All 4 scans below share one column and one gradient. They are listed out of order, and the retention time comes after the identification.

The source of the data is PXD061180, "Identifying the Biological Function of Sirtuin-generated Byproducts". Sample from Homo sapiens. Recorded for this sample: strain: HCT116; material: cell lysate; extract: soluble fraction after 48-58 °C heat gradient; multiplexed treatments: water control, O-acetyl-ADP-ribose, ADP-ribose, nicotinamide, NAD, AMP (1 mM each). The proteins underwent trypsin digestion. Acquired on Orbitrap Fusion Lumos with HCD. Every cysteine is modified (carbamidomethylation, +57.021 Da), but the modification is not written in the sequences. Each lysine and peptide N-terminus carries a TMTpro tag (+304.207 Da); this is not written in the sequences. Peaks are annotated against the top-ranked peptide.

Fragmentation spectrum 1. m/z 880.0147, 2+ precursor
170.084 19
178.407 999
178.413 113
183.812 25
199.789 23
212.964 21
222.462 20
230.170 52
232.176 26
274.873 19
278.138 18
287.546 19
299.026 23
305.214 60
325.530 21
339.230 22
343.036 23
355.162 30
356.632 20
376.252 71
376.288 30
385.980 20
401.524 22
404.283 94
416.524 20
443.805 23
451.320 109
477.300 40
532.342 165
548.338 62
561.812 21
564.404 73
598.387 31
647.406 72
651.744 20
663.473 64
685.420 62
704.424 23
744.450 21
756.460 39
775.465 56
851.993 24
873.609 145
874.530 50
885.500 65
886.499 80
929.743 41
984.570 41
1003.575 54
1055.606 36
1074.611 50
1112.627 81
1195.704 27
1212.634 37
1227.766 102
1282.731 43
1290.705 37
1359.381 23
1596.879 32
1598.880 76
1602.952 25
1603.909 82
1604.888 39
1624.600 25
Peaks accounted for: 451.320 = y1 +K | 598.387 = y2 +F | 685.420 = y3 +S | 756.460 = y4 +A | 885.500 = y5 +E | 984.570 = y6 +V | 1055.606 = y7 +A | 1112.627 = y8 +G | 1282.731 = y10 +AV | 376.252 = b1 +A | 477.300 = b2 +T | 548.338 = b3 +A | 647.406 = b4 +V | 704.424 = b5 +G | 775.465 = b6 +A | 874.530 = b7 +V | 1003.575 = b8 +E | 1074.611 = b9 +A | 1290.705 = b11-18 | 305.214 = cleaved tag
Top candidate: ATAVGAVEASFK
Match probability: 0.99
Next best: none close
Retention time: 53.2 min

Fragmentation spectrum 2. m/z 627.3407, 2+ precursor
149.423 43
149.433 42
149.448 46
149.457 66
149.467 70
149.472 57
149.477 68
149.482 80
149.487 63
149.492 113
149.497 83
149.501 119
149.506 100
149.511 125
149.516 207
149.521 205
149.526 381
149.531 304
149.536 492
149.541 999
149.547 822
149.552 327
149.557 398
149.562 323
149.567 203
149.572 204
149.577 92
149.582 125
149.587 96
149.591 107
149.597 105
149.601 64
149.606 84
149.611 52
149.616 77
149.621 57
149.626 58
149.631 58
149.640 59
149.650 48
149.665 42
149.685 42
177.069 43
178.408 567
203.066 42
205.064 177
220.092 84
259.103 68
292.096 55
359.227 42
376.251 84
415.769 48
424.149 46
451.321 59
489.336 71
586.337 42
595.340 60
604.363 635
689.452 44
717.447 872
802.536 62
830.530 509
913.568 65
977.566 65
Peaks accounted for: 220.092 = y2 +SN | 424.149 = y4 +M[+15.9949]G | 376.251 = b1 +A | 489.336 = b2 +L | 604.363 = b3 +D | 717.447 = b4 +L | 830.530 = b5 +L | 977.566 = b6 +M[+15.9949] | 203.066 = y2-17 | 259.103 = y3-18 | 913.568 = b6-64 | 689.452 = a4 | 802.536 = a5 | 595.340 = precursor-64^2 | 292.096 = internal-M[+15.9949]GS
Top candidate: ALDLLM[+15.9949]GSN
Match probability: 0.99
Next best: none close
Retention time: 64.0 min

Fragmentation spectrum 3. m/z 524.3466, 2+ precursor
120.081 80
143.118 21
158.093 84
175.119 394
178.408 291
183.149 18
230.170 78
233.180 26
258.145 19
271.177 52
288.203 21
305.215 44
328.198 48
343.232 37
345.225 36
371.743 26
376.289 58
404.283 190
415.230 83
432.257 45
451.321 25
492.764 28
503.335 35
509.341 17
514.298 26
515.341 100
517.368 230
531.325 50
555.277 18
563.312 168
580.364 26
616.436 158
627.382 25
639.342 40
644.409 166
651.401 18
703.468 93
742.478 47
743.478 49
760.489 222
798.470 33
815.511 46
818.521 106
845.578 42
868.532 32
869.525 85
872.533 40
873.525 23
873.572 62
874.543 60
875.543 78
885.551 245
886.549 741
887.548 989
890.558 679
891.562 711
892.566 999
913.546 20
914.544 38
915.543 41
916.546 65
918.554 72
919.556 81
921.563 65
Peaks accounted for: 175.119 = y1 +R | 288.203 = y2 +L | 345.225 = y3 +G | 432.257 = y4 +S | 531.325 = y5 +V | 644.409 = y6 +L | 404.283 = b1 +V | 517.368 = b2 +L | 616.436 = b3 +V | 703.468 = b4 +S | 760.489 = b5 +G | 873.572 = b6 +L | 158.093 = y1-17 | 271.177 = y2-17 | 328.198 = y3-17 | 415.230 = y4-17 | 514.298 = y5-17 | 627.382 = y6-17 | 742.478 = b5-18 | 376.289 = a1 | 845.578 = a6 | 515.341 = precursor-18^2 | 258.145 = internal-SGL | 305.215 = cleaved tag
Top candidate: VLVSGLR
Match probability: 0.99
Next best: none close
Retention time: 31.1 min

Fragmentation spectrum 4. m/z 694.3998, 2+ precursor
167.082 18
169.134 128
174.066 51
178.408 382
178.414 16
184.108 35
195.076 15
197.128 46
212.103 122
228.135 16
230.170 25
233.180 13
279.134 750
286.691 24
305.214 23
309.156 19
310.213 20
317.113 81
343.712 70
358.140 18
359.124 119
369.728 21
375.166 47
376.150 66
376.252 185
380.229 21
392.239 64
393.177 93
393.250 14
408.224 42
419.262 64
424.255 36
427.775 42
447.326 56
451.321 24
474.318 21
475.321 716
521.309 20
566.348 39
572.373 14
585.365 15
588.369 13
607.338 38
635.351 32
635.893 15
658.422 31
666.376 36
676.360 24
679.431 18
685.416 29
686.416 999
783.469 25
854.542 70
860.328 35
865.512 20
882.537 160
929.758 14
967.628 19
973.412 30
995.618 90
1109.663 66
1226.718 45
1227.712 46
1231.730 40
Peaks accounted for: 279.134 = y2 +PY | 393.177 = y3 +N | 376.252 = b1 +A | 475.321 = b2 +V | 572.373 = b3 +P | 686.416 = b4 +N | 783.469 = b5 +P | 882.537 = b6 +V | 995.618 = b7 +I | 1109.663 = b8 +N | 375.166 = y3-18 | 376.150 = y3-17 | 865.512 = b6-17 | 447.326 = a2 | 658.422 = a4 | 854.542 = a6 | 967.628 = a7 | 169.134 = internal-VP-28 | 184.108 = internal-PN-28 | 197.128 = internal-VP | 212.103 = internal-PN | 228.135 = internal-IN | 309.156 = internal-PNP | 310.213 = internal-PVI | 408.224 = internal-VPNP | 424.255 = internal-NPVI | 521.309 = internal-PNPVI | 635.351 = internal-PNPVIN | 305.214 = cleaved tag
Top candidate: AVPNPVINPY
Match probability: 0.99
Next best: none close
Retention time: 56.3 min